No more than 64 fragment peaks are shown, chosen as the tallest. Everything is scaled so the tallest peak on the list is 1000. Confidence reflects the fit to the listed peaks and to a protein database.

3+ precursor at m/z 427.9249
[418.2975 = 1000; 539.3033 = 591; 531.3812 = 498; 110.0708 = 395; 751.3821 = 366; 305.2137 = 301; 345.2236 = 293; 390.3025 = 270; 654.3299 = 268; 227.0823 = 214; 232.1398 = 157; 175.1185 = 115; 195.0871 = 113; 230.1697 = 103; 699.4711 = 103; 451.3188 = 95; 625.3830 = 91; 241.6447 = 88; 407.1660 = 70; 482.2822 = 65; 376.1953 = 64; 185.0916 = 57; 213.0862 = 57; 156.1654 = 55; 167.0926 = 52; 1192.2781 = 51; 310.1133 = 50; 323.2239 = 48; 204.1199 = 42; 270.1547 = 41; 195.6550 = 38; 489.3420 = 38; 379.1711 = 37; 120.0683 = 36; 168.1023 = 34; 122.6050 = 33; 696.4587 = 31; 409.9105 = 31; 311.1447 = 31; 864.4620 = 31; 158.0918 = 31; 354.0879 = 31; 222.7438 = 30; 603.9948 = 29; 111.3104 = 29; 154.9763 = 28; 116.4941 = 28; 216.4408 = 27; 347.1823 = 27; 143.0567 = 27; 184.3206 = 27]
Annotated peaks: b1 at 418.30, y5 at 539.30, b2 at 531.38, Imm-H at 110.07, y7 at 751.38, tag ion at 305.21, y3 at 345.22, a1 at 390.30, y6 at 654.33, y2 at 232.14, y1 at 175.12, internal GH at 195.09, y4^2 at 241.64, internal PDGH at 407.17, y4 at 482.28, y7^2 at 376.20, internal PD-28 at 185.09, internal PD at 213.09, internal GH-28 at 167.09, internal DGH at 310.11, y5^2 at 270.15, y8 at 864.46, y1-17 at 158.09
Potential peptides:
1. [TMTpro]-LLPDGHIGR	99%
Calculated monoisotopic mass: 1280.7526 Da
Mass error: +0.2 ppm
Explained intensity: 78%
Bonds covered: 8 of 8
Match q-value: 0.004
Precursor neutral mass: 1280.753 Da
Order not shown by the fragments: none

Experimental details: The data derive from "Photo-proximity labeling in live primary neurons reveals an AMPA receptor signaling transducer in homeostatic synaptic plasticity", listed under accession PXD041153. Conditions of this sample: organism: Rattus norvegicus; material: primary neurons. The digesting enzyme was trypsin. What were the spectra measured on? Orbitrap Exploris 480. Fragments with a clear isotope pattern were recalculated as singly charged ions.